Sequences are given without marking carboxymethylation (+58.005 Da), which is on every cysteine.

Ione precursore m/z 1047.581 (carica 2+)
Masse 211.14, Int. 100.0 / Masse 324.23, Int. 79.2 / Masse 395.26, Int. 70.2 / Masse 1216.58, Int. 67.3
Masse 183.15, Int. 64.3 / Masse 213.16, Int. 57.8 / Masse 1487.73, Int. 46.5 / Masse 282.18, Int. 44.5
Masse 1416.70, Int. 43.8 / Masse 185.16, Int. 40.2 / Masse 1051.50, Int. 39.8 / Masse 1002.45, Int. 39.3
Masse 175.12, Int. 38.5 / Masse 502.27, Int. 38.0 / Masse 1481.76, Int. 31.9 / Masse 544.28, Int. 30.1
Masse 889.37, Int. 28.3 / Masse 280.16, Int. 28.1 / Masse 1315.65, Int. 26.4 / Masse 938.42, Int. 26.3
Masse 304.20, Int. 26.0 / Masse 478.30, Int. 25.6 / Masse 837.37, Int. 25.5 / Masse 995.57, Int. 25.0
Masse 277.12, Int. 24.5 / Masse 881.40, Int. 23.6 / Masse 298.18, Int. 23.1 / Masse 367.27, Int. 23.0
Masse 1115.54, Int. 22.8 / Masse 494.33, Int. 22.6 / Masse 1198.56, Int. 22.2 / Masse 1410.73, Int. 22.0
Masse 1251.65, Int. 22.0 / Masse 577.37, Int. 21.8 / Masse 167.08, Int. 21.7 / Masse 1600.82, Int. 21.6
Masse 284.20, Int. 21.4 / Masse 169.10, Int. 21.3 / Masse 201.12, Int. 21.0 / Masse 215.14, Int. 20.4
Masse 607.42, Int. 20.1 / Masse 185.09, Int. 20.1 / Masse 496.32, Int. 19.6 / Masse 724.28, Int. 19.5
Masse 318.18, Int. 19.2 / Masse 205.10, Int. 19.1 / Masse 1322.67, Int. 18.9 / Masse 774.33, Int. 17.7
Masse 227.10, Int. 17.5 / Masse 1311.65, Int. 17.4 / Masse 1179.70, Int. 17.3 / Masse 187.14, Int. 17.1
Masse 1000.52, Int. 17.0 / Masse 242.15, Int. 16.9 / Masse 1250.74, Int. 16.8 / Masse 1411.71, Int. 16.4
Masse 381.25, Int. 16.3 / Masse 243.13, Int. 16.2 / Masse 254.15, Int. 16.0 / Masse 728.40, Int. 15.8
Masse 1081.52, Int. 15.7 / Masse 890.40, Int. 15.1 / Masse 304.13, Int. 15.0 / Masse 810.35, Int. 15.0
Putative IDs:
* LVAPLLATVTILDDDHAGIF (secure)
Modifications: none | Share of listed intensity explained: 43% | Neutral mass: 2093.147 Da | Order taken from the database: L1-V2, H16-F20
Fragment matches: 185.16 (a2), 213.16 (b2), 242.15 (internal AGI), 282.18 (internal APL), 284.20 (b3), 318.18 (y3-H2O), 324.23 (internal PLL), 381.25 (b4), 395.26 (internal APLL), 494.33 (b5), 544.28 (y5), 607.42 (b6), 774.33 (y7), 889.37 (y8), 1002.45 (y9), 1115.54 (y10), 1198.56 (y11-H2O), 1216.58 (y11), 1315.65 (y12), 1416.70 (y13), 1487.73 (y14), 1600.82 (y15)

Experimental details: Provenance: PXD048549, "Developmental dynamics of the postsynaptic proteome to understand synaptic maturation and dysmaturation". Species in the dataset: Callithrix jacchus and Mus musculus. Experimental condition: health: normal; time: adult; extract: postsynaptic density fraction. The digestion used trypsin. The instrument was Q Exactive HF-X, and the fragmentation method was HCD.